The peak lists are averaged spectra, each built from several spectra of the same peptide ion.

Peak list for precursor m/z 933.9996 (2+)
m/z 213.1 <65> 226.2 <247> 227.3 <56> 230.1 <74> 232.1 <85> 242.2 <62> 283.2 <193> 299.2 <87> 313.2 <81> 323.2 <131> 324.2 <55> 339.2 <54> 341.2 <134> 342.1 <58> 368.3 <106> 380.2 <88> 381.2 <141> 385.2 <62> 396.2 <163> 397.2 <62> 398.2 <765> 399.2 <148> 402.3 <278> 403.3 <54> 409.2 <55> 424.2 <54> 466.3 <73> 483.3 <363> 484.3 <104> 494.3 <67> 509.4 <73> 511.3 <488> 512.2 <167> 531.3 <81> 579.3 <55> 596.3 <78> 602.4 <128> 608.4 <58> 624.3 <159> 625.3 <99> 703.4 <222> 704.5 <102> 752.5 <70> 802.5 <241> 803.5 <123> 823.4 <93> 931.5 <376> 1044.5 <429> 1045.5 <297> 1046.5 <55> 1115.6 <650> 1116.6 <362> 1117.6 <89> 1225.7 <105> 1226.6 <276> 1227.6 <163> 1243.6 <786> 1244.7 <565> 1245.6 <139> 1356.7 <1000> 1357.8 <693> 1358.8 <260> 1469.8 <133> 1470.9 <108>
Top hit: DPQGIIQAIEVTAEGIGR
Estimated confidence: 99%
Mods: none
Chemical formula: C80H135N23O28
Monoisotopic mass: 1865.9847 Da
Intensity explained: 82%
Bonds covered: 14 of 17
Source protein: Alkyl hydroperoxide reductase C (ahpC, P0AE08)
Order not shown by the fragments: D1-P2, G15-I16, G17-R18
Assigned peaks:
  232.1 y2
  402.3 y4
  531.3 y5
  602.4 y6
  703.4 y7
  802.5 y8
  931.5 y9
  466.3 y9++
  1044.5 y10
  1115.6 y11
  1243.6 y12
  1356.7 y13
  1469.8 y14
  213.1 b2
  341.2 b3
  398.2 b4
  511.3 b5
  624.3 b6
  752.5 b7
  823.4 b8
  385.2 y4-NH3
  1225.7 y12-H2O
  1226.6 y12-NH3
  323.2 b3-H2O
  380.2 b4-H2O
  381.2 b4-NH3
  494.3 b5-NH3
  313.2 a3
  483.3 a5
  596.3 a6
  399.2 b4 13C
  403.3 y4 13C
  512.2 b5 13C
  704.5 y7 13C
  803.5 y8 13C
  1045.5 y10 13C
  1116.6 y11 13C
  1227.6 y12-NH3 13C
  1244.7 y12 13C
  1357.8 y13 13C
  1470.9 y14 13C

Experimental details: The biological material was derived from Escherichia coli. How were the ions fragmented? By HCD. Low-resolution MS/MS; allow 0.5 m/z on fragment masses.